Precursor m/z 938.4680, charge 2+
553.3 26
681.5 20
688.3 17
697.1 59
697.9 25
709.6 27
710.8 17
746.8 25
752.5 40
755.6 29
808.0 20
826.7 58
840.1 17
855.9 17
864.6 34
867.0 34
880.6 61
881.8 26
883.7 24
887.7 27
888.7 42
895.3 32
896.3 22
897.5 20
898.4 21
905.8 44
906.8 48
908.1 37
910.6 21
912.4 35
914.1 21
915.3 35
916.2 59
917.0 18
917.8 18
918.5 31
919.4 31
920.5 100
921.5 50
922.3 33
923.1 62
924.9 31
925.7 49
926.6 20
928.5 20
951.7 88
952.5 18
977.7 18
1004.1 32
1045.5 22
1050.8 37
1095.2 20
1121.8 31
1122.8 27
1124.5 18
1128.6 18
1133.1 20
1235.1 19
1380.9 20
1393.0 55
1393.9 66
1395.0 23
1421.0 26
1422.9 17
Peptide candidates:
#1 AEVVGGEIAVAQAQGM[Oxidation]SSR (high)
Modifications: oxidation on M16 | Theoretical neutral mass: 1874.9156 Da | Share of listed intensity explained: 28% | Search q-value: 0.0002 | Stretches of unproven order: A1-G5, G6-I8, M16-R19
Fragment matches: y5+ 553.3; y6+ 681.5; y7+ 752.5; b8+ 755.6; b9+ 826.7; y8+ 880.6; y8+ M+1 881.8; b10+ 925.7; b10+ M+1 926.6; y9+ 951.7; y9+ M+1 952.5; y10+ 1050.8; y11+ 1121.8; y11+ M+1 1122.8; b15+ 1380.9; y14+ 1421.0

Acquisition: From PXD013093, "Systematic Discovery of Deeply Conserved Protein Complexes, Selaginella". Species: Selaginella moellendorffii. Experimental condition: run type: fraction series; material: green tissue; extract: native protein extract, size exclusion chromatography; fraction: SEC fraction 12. Proteins were digested with trypsin. MS used: Orbitrap Fusion Lumos. MS2 resolution: low (0.5 m/z tolerance).